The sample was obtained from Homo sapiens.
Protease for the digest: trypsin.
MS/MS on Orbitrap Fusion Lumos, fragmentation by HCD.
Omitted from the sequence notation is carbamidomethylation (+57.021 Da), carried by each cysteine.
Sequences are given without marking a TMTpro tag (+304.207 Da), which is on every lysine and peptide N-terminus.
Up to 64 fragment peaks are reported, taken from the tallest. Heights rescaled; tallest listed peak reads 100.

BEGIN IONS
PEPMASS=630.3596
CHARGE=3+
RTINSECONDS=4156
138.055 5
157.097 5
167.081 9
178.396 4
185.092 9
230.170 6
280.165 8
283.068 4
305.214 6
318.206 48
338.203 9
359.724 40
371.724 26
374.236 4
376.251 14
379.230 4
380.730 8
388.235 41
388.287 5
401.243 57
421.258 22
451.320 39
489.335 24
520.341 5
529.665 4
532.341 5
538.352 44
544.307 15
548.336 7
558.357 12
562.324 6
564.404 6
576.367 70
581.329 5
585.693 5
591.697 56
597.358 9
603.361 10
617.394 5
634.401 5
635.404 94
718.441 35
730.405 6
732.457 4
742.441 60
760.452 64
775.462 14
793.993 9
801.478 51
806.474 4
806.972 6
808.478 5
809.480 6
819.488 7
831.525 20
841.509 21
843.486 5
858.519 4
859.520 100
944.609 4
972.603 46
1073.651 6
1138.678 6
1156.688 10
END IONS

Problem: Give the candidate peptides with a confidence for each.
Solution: ALSPSVLTT[+79.9663]PSK
Match confidence: confident

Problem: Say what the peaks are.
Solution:
| m/z | ion |
|---|---|
| 451.320 | y1 |
| 538.352 | y2 |
| 635.404 | y3 |
| 318.206 | y3++ |
| 376.251 | b1 |
| 489.335 | b2 |
| 576.367 | b3 |
| 760.452 | b5 |
| 859.520 | b6 |
| 972.603 | b7 |
| 1073.651 | b8 |
| 520.341 | y2-H2O |
| 617.394 | y3-H2O |
| 718.441 | y4-H3PO4 |
| 359.724 | y4-H3PO4++ |
| 819.488 | y5-H3PO4 |
| 558.357 | b3-H2O |
| 742.441 | b5-H2O |
| 841.509 | b6-H2O |
| 1156.688 | b9-H3PO4 |
| 732.457 | a5 |
| 831.525 | a6 |
| 944.609 | a7 |
| 157.097 | SP-CO internal |
| 167.081 | SP-H2O internal |
| 185.092 | SP internal |
| 283.068 | TT[+79.9663] internal |
| 305.214 | whole tag |

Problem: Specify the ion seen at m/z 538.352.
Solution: m/z 538.352 is labelled y2, which refers to the last 2 residues (SK), charge 1+.